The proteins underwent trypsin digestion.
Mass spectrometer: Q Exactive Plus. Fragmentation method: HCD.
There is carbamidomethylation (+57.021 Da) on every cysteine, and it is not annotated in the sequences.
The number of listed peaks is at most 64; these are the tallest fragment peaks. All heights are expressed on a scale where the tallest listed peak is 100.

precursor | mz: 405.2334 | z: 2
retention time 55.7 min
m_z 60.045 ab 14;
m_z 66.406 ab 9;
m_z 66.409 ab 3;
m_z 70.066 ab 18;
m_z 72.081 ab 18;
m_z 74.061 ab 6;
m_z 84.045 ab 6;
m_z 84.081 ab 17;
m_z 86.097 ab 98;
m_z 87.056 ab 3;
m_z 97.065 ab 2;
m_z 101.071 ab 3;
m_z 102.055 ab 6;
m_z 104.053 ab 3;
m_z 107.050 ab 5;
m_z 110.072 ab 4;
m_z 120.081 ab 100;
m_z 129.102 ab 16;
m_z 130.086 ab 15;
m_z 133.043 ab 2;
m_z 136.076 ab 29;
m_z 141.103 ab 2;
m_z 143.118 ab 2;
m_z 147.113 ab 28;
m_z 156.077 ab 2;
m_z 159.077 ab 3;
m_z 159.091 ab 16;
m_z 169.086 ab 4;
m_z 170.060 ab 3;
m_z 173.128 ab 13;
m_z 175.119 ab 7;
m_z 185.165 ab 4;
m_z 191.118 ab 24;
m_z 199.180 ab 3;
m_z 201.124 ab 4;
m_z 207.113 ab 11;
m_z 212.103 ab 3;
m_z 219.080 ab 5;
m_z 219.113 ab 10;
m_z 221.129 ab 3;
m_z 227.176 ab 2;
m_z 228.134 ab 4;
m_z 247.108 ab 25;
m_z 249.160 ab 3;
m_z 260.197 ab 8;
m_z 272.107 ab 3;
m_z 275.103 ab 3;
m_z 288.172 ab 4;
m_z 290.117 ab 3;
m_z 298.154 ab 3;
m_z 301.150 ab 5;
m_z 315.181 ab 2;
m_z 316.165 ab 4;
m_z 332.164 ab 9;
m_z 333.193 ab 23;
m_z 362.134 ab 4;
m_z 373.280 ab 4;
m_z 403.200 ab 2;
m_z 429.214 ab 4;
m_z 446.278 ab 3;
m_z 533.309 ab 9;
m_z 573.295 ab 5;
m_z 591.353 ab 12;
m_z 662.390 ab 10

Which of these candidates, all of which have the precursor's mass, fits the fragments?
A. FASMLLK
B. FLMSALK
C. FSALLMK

Choose A, FASMLLK.

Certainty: 0.99
Interpreted peaks:
120.081	imm(F)
86.097	imm(L/I)
147.113	y1
191.118	a2
84.081	imm(K-NH3)
129.102	y1-H2O
130.086	y1-NH3
60.045	imm(S)
591.353	y5
662.390	y6
219.113	b2
332.164	internal SML
260.197	y2
219.080	internal SM
373.280	y3
104.053	imm(M)
159.077	internal AS
290.117	internal ASM
272.107	internal ASM-H2O
199.180	internal LL-CO
403.200	internal ASML
227.176	internal LL